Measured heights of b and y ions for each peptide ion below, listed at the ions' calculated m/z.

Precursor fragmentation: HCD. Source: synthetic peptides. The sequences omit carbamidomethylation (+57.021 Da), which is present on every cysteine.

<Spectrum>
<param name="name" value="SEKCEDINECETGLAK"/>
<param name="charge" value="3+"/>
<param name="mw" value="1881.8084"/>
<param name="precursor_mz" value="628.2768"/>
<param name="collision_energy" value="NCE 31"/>
<peak_mz>147.113 173.092 217.082 218.150 317.629 331.234 345.177 375.142 388.255 389.692 431.684 488.706 489.303 505.208 511.235 553.227 618.346 634.250 749.277 778.376 833.874 862.361 907.419 976.404 1021.462 1105.447</peak_mz>
<abundance>35.9 6.7 27.4 33.7 3.1 7.0 5.7 33.6 31.5 14.9 4.8 6.3 56.9 14.3 9.1 14.2 58.3 13.9 100.0 73.1 9.2 24.6 42.2 9.6 32.9 5.5</abundance>
<ann>"y1" "b3++" "b2" "y2" "b5++" "y3" "b3" "b6++" "y4" "y7++" "b7++" "b8++" "y5" "b4" "y9++" "b9++" "y6" "b5" "b6" "y7" "y14++" "b7" "y8" "b8" "y9" "b9"</ann>
</Spectrum>

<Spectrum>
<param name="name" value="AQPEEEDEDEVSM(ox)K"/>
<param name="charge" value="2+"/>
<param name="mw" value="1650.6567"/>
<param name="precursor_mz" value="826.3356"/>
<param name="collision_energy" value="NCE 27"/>
<peak_mz>147.113 200.103 294.148 297.156 381.180 426.198 427.184 480.249 555.241 609.291 613.740 678.261 684.284 724.318 726.788 790.817 799.310 853.361 928.353 968.388 1043.380 1097.430 1172.423 1226.473 1271.491 1355.516 1452.568</peak_mz>
<abundance>0.7 14.1 0.9 0.2 4.6 0.4 0.1 1.5 0.4 1.8 0.1 0.3 0.4 1.8 100.0 0.3 0.1 1.8 0.1 2.7 0.1 2.7 0.2 4.4 0.3 1.6 17.0</abundance>
<ann>"y1" "b2" "y2" "b3" "y3" "b4" "y7++" "y4" "b5" "y5" "y10++" "y11++" "b6" "y6" "y12++" "y13++" "b7" "y7" "b8" "y8" "b9" "y9" "b10" "y10" "b11" "y11" "y12"</ann>
</Spectrum>

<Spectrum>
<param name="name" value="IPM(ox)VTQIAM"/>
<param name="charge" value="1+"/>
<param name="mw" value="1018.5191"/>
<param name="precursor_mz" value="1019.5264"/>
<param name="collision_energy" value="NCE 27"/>
<peak_mz>211.144 358.180 457.248 462.238 558.296 563.286 686.354 799.438 809.390 870.475 906.442</peak_mz>
<abundance>3.5 8.8 34.1 5.3 24.7 4.2 100.0 80.8 2.9 41.2 17.8</abundance>
<ann>"b2" "b3" "b4" "y4" "b5" "y5" "b6" "b7" "y7" "b8" "y8"</ann>
</Spectrum>

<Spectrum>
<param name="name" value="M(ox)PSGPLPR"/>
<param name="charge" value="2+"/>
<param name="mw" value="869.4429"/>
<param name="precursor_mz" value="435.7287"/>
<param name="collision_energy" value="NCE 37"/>
<peak_mz>175.119 241.658 245.095 272.172 362.211 385.256 482.309 539.330 626.362 723.415</peak_mz>
<abundance>27.9 12.6 24.3 90.4 7.9 10.7 33.4 76.7 100.0 69.3</abundance>
<ann>"y1" "y4++" "b2" "y2" "y7++" "y3" "y4" "y5" "y6" "y7"</ann>
</Spectrum>

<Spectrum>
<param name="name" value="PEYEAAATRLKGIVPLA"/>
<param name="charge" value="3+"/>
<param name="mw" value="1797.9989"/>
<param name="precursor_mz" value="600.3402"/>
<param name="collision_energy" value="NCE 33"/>
<peak_mz>203.139 227.103 300.192 390.166 399.260 495.238 512.344 519.209 551.780 590.246 605.388 615.828 640.906 644.338 661.283 700.880 705.427 732.320 750.414 786.959 851.480 989.469 1102.553 1138.731 1400.753</peak_mz>
<abundance>14.1 54.7 100.0 15.0 6.7 2.3 0.5 12.1 1.5 7.4 1.0 4.4 3.4 17.6 4.6 17.2 3.6 1.7 25.1 16.1 8.0 2.0 2.5 0.7 1.0</abundance>
<ann>"y2" "b2" "y3" "b3" "y4" "b9++" "y5" "b4" "b10++" "b5" "y12++" "b11++" "y13++" "b12++" "b6" "b13++" "y14++" "b7" "b14++" "y15++" "y16++" "b9" "b10" "y11" "b13"</ann>
</Spectrum>